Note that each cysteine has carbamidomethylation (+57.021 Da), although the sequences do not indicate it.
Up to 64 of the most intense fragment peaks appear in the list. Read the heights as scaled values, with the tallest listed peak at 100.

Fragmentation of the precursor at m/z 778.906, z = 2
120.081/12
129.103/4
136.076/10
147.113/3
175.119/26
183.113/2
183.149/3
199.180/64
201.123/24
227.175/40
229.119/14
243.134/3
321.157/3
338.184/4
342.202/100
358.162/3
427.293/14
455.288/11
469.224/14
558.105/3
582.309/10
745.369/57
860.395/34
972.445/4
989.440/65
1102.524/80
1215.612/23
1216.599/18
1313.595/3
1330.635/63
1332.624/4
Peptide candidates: {"LLDILEDYLMYR": "very strong"}
PTMs: none
Molecular formula: C72H113N15O21S
Monoisotopic mass: 1555.7956 Da
Matched intensity: 93%
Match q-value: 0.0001
Measured neutral mass: 1555.797 Da
Order taken from the database: none
Marked peaks: y1 (175.119), y2 (338.184), y3 (469.224), y4 (582.309), y5 (745.369), y6 (860.395), y7 (989.440), y8 (1102.524), y9 (1215.612), y10 (1330.635), b2 (227.175), b3 (342.202), b4 (455.288), y2-NH3 (321.157), y10-NH3 (1313.595), a2 (199.180), a4 (427.293), int LD-CO (201.123), int LD (229.119), int LE (243.134), int LED (358.162), Y immonium (136.076)

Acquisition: Enzymatic digestion was performed using trypsin. The mass spectrometer used for acquisition was Q Exactive.